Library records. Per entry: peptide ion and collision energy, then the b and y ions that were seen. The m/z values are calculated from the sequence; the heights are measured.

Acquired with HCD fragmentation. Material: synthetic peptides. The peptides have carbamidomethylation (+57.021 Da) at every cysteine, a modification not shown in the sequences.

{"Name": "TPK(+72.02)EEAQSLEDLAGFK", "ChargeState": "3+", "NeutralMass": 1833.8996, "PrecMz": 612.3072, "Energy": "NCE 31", "peakList": {"147.113": [0.30, "y1"], "199.108": [0.07, "b2"], "268.166": [0.02, "y5++"], "294.181": [0.12, "y2"], "329.158": [0.11, "b5++"], "351.203": [0.41, "y3"], "364.677": [0.07, "b6++"], "390.200": [0.05, "y7++"], "422.240": [0.32, "y4"], "428.706": [0.06, "b7++"], "446.742": [0.05, "y8++"], "472.222": [0.17, "b8++"], "528.266": [0.17, "b4"], "535.324": [0.26, "y5"], "554.288": [0.02, "y10++"], "650.351": [0.41, "y6"], "654.328": [0.01, "y12++"], "657.309": [0.43, "b5"], "728.346": [0.41, "b6"], "771.370": [0.02, "b14++"], "779.393": [1.00, "y7"], "844.904": [0.03, "b15++"], "856.405": [0.17, "b7"], "867.433": [0.01, "y15++"], "892.477": [0.32, "y8"], "943.437": [0.19, "b8"], "979.509": [0.37, "y9"], "1056.521": [0.02, "b9"], "1178.605": [0.01, "y11"], "1300.590": [0.01, "b11"], "1413.674": [0.03, "b12"]}}

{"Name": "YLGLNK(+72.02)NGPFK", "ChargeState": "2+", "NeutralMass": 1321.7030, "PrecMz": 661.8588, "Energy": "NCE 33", "peakList": {"147.113": [0.16, "y1"], "277.155": [0.21, "b2"], "294.181": [0.05, "y2"], "334.176": [0.25, "b3"], "391.234": [0.08, "y3"], "448.255": [0.22, "y4"], "495.274": [0.02, "y8++"], "562.298": [0.17, "y5"], "580.327": [0.04, "y10++"], "762.414": [0.12, "y6"], "876.457": [0.35, "y7"], "989.541": [0.12, "y8"], "1029.536": [0.17, "b9"], "1046.563": [1.00, "y9"], "1159.647": [0.09, "y10"]}}

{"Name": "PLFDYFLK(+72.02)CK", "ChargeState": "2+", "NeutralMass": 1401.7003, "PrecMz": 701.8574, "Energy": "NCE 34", "peakList": {"147.113": [0.11, "y1"], "211.144": [1.00, "b2"], "358.213": [0.13, "b3"], "473.239": [0.30, "b4"], "636.303": [0.07, "b5"], "783.371": [0.04, "b6"]}}

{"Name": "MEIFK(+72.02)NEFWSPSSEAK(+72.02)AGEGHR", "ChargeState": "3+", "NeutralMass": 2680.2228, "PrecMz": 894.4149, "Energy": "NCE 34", "peakList": {"175.119": [0.68, "y1"], "261.090": [1.00, "b2"], "369.199": [0.16, "y3"], "374.174": [0.22, "b3"], "555.263": [0.28, "y5"], "626.300": [0.36, "y6"], "826.417": [0.15, "y7"], "897.454": [0.29, "y8"], "1092.501": [0.92, "b18++"], "1297.592": [0.37, "b9"], "1297.613": [0.37, "y12"], "1384.624": [0.31, "b10"], "1384.645": [0.31, "y13"]}}

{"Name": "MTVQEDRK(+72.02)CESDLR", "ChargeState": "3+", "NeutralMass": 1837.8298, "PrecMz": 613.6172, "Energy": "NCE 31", "peakList": {"175.119": [0.68, "y1"], "233.095": [0.36, "b2"], "288.203": [1.00, "y2"], "310.156": [0.03, "y5++"], "390.171": [0.01, "y6++"], "403.230": [0.02, "y3"], "460.222": [0.08, "b4"], "490.262": [0.08, "y4"], "530.758": [0.02, "b8++"], "589.265": [0.02, "b5"], "619.305": [0.05, "y5"], "718.811": [0.40, "b11++"], "979.451": [0.02, "y7"]}}

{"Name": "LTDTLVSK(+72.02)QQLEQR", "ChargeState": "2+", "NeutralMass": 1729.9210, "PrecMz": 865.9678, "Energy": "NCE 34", "peakList": {"175.119": [0.37, "y1"], "215.139": [0.20, "b2"], "303.178": [0.20, "y2"], "330.166": [0.11, "b3"], "431.214": [0.19, "b4"], "432.220": [0.14, "y3"], "544.298": [0.07, "b5"], "545.304": [0.12, "y4"], "673.363": [0.12, "y5"], "801.421": [0.17, "y6"], "1001.537": [0.19, "y7"], "1088.569": [1.00, "y8"], "1187.638": [0.59, "y9"], "1300.722": [0.12, "y10"], "1401.770": [0.04, "y11"], "1516.797": [0.07, "y12"]}}

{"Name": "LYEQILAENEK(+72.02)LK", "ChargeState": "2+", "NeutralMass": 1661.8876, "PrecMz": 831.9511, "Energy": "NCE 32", "peakList": {"147.113": [0.16, "y1"], "260.197": [0.09, "y2"], "277.155": [0.64, "b2"], "406.197": [0.22, "b3"], "460.313": [0.19, "y3"], "508.785": [0.01, "y8++"], "534.256": [0.36, "b4"], "565.327": [0.01, "y9++"], "589.356": [0.10, "y4"], "647.340": [0.16, "b5"], "703.398": [0.28, "y5"], "760.424": [0.03, "b6"], "832.441": [0.96, "y6"], "903.478": [0.92, "y7"], "960.504": [0.01, "b8"], "1016.562": [1.00, "y8"], "1074.547": [0.01, "b9"], "1129.646": [0.34, "y9"], "1203.589": [0.01, "b10"], "1257.705": [0.09, "y10"], "1386.747": [0.15, "y11"], "1403.705": [0.01, "b11"], "1549.811": [0.01, "y12"]}}

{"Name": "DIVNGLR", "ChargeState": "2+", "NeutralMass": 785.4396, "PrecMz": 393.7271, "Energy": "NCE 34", "peakList": {"175.119": [0.49, "y1"], "229.118": [0.20, "b2"], "288.203": [0.02, "y2"], "345.224": [0.12, "y3"], "459.267": [0.50, "y4"], "558.336": [1.00, "y5"]}}

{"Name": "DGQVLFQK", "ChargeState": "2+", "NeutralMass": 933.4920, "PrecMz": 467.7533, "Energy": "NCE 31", "peakList": {"147.113": [0.52, "y1"], "173.056": [0.56, "b2"], "275.171": [0.51, "y2"], "301.114": [0.72, "b3"], "400.183": [0.16, "b4"], "422.240": [0.76, "y3"], "513.267": [0.07, "b5"], "535.324": [1.00, "y4"], "634.392": [0.89, "y5"], "660.335": [0.03, "b6"], "762.451": [0.06, "y6"], "788.394": [0.02, "b7"], "819.472": [0.01, "y7"]}}

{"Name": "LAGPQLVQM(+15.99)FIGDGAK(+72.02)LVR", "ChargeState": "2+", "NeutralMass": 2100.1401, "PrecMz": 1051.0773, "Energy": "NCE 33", "peakList": {"175.119": [0.31, "y1"], "185.128": [0.03, "b2"], "242.150": [0.10, "b3"], "274.187": [0.09, "y2"], "339.203": [0.27, "b4"], "387.271": [0.12, "y3"], "467.261": [0.35, "b5"], "580.345": [0.21, "b6"], "587.388": [0.10, "y4"], "658.425": [0.04, "y5"], "679.414": [0.13, "b7"], "715.446": [0.96, "y6"], "807.472": [0.03, "b8"], "830.473": [0.12, "y7"], "887.495": [1.00, "y8"], "930.506": [0.05, "y16++"], "954.508": [0.03, "b9"], "959.017": [0.03, "y17++"], "1000.579": [0.47, "y9"], "1101.576": [0.04, "b10"], "1147.647": [0.64, "y10"], "1294.682": [0.28, "y11"], "1422.741": [0.54, "y12"], "1521.809": [0.36, "y13"], "1634.893": [0.09, "y14"]}}

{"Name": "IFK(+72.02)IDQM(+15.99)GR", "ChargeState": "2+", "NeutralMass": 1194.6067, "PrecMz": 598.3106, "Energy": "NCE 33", "peakList": {"175.119": [0.39, "y1"], "232.140": [0.07, "y2"], "261.160": [0.24, "b2"], "379.176": [0.05, "y3"], "461.276": [0.50, "b3"], "468.234": [0.13, "y7++"], "507.234": [0.20, "y4"], "541.769": [0.12, "y8++"], "622.261": [0.77, "y5"], "735.345": [1.00, "y6"], "935.461": [0.86, "y7"], "1082.530": [0.12, "y8"]}}

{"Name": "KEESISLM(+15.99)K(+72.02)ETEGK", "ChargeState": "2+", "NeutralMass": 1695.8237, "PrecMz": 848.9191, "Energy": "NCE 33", "peakList": {"147.113": [0.37, "y1"], "204.134": [0.92, "y2"], "258.145": [0.50, "b2"], "333.177": [0.28, "y3"], "387.187": [0.23, "b3"], "434.225": [0.72, "y4"], "474.219": [0.19, "b4"], "563.267": [0.41, "y5"], "587.304": [0.44, "b5"], "674.336": [0.16, "b6"], "763.383": [0.53, "y6"], "787.420": [0.32, "b7"], "910.419": [0.38, "y7"], "1023.503": [0.22, "y8"], "1110.535": [1.00, "y9"], "1223.619": [0.19, "y10"], "1263.614": [0.13, "b10"], "1310.651": [0.24, "y11"], "1439.693": [0.40, "y12"], "1493.704": [0.11, "b12"], "1550.725": [0.14, "b13"], "1568.736": [0.29, "y13"]}}

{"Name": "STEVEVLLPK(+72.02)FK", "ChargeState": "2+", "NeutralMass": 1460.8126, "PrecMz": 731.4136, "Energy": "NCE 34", "peakList": {"147.113": [0.04, "y1"], "189.087": [0.08, "b2"], "294.181": [0.05, "y2"], "318.130": [0.19, "b3"], "417.198": [0.07, "b4"], "494.297": [0.06, "y3"], "546.241": [0.08, "b5"], "591.350": [1.00, "y4"], "645.309": [0.03, "b6"], "704.434": [0.24, "y5"], "758.393": [0.01, "b7"], "817.518": [0.21, "y6"], "916.587": [0.17, "y7"], "1045.629": [0.19, "y8"], "1144.698": [0.07, "y9"], "1273.740": [0.03, "y10"]}}

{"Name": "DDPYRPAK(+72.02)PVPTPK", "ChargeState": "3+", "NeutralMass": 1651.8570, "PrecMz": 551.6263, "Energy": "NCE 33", "peakList": {"147.113": [0.37, "y1"], "231.061": [0.28, "b2"], "244.166": [1.00, "y2"], "319.697": [0.09, "y6++"], "345.213": [0.04, "y3"], "442.266": [0.52, "y4"], "508.246": [0.05, "b8++"], "541.334": [0.06, "y5"], "581.851": [0.11, "y10++"], "638.387": [0.76, "y6"], "647.278": [0.05, "b5"], "663.382": [0.41, "y11++"], "711.909": [0.86, "y12++"], "769.422": [0.15, "y13++"], "815.368": [0.05, "b7"], "1006.593": [0.10, "y9"], "1015.484": [0.07, "b8"]}}